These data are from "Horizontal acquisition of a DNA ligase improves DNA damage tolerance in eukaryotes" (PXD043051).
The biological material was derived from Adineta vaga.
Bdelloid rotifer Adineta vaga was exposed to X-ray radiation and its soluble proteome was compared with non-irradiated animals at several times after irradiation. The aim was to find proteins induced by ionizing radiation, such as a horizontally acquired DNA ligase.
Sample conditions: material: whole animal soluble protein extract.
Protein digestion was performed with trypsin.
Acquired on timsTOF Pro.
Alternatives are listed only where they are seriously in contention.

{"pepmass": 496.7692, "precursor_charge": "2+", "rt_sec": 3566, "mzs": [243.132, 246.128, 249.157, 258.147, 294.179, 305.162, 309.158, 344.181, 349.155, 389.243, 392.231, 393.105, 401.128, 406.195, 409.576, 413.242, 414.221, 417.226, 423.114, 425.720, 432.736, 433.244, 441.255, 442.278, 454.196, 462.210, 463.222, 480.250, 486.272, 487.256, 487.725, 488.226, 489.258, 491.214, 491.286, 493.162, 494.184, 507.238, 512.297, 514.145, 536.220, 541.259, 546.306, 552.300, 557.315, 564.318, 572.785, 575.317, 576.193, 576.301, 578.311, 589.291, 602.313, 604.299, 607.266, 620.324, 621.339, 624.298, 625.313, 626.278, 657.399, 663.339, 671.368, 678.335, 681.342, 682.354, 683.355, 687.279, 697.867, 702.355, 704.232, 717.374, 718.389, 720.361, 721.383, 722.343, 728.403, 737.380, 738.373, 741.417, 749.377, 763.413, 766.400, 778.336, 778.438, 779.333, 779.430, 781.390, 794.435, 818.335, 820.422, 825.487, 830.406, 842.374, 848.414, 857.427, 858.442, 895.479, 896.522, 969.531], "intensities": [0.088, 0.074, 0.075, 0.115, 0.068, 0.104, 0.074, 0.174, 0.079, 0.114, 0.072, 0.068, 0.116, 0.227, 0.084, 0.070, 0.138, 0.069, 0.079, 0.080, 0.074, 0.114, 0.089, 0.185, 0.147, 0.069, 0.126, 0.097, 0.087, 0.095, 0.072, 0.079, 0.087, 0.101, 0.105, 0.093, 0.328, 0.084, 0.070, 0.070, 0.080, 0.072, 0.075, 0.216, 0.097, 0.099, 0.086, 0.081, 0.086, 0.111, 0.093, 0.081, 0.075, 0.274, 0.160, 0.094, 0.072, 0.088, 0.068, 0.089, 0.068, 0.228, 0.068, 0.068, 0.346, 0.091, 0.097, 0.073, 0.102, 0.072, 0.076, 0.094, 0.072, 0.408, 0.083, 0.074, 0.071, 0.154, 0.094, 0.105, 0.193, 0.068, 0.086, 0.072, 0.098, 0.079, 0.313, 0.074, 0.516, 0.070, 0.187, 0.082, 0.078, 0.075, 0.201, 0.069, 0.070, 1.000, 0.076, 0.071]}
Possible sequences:
* PTIEYLEK [99%]
Explained intensity: 29%; Bonds covered: 6 of 7; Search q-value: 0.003; Order not fixed by the main ion series: E7-K8
Peaks accounted for:
258.147	y2-18
294.179	b3-18
344.181	internal TIE
389.243	y3
406.195	internal IEY
552.300	y4
576.301	a5
604.299	b5
663.339	y5-18
681.342	y5
717.374	b6
794.435	y6
895.479	y7